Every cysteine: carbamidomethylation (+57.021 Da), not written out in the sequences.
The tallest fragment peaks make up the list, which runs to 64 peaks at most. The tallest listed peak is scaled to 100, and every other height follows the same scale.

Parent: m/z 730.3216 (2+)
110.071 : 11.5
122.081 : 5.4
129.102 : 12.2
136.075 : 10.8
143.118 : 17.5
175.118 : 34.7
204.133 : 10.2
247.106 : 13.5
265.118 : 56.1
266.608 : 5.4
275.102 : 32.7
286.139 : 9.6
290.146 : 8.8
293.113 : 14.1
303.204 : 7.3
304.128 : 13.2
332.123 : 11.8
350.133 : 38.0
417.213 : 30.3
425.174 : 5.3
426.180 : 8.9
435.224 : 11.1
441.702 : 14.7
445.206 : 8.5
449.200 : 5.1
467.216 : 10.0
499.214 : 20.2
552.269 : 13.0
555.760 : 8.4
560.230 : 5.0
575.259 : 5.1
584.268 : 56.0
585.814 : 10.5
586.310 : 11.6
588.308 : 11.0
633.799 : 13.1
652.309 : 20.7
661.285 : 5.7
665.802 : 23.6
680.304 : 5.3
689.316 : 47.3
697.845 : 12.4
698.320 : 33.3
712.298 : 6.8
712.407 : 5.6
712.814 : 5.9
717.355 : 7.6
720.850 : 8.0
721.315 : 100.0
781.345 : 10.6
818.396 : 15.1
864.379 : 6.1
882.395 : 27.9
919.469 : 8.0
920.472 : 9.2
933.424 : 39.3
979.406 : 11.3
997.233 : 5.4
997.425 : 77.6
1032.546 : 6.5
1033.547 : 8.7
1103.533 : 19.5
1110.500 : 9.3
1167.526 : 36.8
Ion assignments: 175.12: y1 +R, 290.15: y2 +D, 652.31: y5 +SM[Oxidation]K, 781.35: y6 +E, 882.40: y7 +T, 441.70: y7^2, 997.43: y8 +D, 499.21: y8^2, 1110.50: y9 +I, 555.76: y9^2, 1167.53: y10 +G, 584.27: y10^2, 665.80: y11^2 +Y, 293.11: b2 +EY, 350.13: b3 +G, 588.31: y5-CH4SO, 717.36: y6-CH4SO, 818.40: y7-CH4SO, 864.38: y7-H2O, 933.42: y8-CH4SO, 979.41: y8-H2O, 467.22: y8-CH4SO^2, 1103.53: y10-CH4SO, 552.27: y10-CH4SO^2, 575.26: y10-H2O^2, 633.80: y11-CH4SO^2, 275.10: b2-H2O, 332.12: b3-H2O, 445.21: b4-H2O, 560.23: b5-H2O, 661.29: b6-H2O, 265.12: a2, 698.32: parent-CH4SO^2, 721.32: parent-H2O^2, 286.14: internal-GID, 449.20: internal-YGID, 136.08: Imm-Y
Putative peptide: EYGIDTESM[Oxidation]KDR
Confidence: very high
Theoretical neutral mass: 1458.6297 Da
Precursor mass error: -0.7 ppm
Intensity explained: 73%
Source protein: EF-hand domain-containing protein (AXG93_4620s1440, A0A176VWZ9)
Residues: 830-841
Protein's organism: Marchantia polymorpha
Precursor neutral mass: 1458.629 Da
Residues the ladder does not order: S8-K10

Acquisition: Sampled organism(s): Marchantia polymorpha. Conditions of this sample: run type: fraction series; material: thallus with rhizoids; pooled conditions: Tak-1, Tak-2, Mpfer-1, Mpmri-1; extract: strong cation exchange fractionation; fraction: SCX fraction 6. The protease here was trypsin. Measured on Q Exactive Plus (HCD).